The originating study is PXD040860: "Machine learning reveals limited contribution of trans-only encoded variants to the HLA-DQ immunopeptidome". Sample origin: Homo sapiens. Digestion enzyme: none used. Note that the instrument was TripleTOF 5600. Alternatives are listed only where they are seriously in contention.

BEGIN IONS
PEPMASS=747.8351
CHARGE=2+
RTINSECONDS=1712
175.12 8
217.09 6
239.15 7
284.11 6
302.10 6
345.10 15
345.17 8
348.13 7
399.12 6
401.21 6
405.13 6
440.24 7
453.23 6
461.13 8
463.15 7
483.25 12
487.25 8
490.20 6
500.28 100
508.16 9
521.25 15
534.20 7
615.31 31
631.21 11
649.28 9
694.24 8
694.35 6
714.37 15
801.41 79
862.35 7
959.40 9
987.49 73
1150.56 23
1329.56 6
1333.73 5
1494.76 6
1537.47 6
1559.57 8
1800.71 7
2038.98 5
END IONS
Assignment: DDNYWSVDPLDR, probability 99%
Formula: C65H91N17O24
Monoisotopic mass: 1493.6423 Da
Error: +8.9 ppm
Share of listed intensity explained: 65%
Bond coverage: 7 of 11
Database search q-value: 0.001
Neutral mass: 1493.656 Da
Interpreted peaks: [(175.12, "y1"), (500.28, "y4"), (615.31, "y5"), (714.37, "y6"), (801.41, "y7"), (401.21, "y7²⁺"), (987.49, "y8"), (1150.56, "y9"), (345.10, "b3"), (508.16, "b4"), (694.24, "b5"), (483.25, "y4-NH3")]